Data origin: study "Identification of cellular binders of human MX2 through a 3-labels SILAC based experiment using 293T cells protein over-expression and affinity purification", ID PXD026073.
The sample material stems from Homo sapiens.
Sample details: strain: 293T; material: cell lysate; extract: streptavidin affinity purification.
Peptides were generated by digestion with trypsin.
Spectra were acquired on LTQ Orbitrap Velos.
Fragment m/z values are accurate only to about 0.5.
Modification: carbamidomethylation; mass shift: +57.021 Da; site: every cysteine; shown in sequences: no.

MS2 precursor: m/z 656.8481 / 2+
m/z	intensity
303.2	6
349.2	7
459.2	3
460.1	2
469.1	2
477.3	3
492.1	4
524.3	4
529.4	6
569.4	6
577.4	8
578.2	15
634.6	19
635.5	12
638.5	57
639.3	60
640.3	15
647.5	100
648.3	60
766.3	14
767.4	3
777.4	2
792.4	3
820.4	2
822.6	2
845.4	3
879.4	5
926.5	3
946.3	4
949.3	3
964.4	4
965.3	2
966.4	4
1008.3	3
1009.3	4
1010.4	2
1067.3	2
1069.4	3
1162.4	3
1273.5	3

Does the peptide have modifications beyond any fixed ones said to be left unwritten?
Yes. What should be reported: a SILAC label on K13.

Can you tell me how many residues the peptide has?
13 amino acid residues.

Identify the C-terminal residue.
K, lysine.

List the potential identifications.
1) ASSTSLTSTQPTK[+4.0251] [99%]

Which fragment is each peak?
- 349.2: y3
- 459.2: y4-H2O
- 477.3: y4
- 578.2: y5
- 647.5: prec-H2O²⁺
- 766.3: y7
- 767.4: y7+i
- 879.4: y8
- 946.3: b10-H2O
- 964.4: b10
- 965.3: b10+i
- 966.4: y9
- 1162.4: b12

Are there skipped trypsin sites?
No site was missed.